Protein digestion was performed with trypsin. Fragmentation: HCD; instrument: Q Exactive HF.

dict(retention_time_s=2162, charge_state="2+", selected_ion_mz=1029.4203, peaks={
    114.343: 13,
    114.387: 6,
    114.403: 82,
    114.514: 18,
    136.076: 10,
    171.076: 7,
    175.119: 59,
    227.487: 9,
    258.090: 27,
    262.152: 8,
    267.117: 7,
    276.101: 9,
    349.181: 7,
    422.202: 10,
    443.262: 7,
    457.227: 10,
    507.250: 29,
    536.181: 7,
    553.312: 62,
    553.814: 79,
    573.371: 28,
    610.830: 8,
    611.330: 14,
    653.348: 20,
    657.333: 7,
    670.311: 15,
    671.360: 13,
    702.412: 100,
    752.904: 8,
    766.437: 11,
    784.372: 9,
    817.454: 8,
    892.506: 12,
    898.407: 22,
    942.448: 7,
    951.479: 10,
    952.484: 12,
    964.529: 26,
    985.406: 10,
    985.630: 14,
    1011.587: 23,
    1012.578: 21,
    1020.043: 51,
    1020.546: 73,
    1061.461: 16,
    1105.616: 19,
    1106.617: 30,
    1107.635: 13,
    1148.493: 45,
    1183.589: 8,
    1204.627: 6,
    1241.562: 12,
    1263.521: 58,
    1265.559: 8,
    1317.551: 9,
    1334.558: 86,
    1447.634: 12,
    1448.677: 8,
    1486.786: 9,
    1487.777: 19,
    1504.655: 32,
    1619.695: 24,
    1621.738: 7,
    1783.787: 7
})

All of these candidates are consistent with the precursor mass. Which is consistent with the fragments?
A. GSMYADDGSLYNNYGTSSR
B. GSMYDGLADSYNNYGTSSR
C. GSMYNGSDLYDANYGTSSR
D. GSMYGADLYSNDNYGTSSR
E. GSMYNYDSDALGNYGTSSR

The answer is B, GSMYDGLADSYNNYGTSSR. Matches among the b and y ions: 10 for A, 14 for B, 8 for C, 9 for D and 8 for E.

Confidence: very likely
What each peak is:
Y immonium: 136.076
y1: 175.119
b3-H2O: 258.090
y2: 262.152
b3: 276.101
y3: 349.181
y5: 507.250
b5-H2O: 536.181
y6: 670.311
y8: 898.407
y9: 1061.461
y10: 1148.493
y11: 1263.521
y12-NH3: 1317.551
y12: 1334.558
y13: 1447.634
y14: 1504.655
y15: 1619.695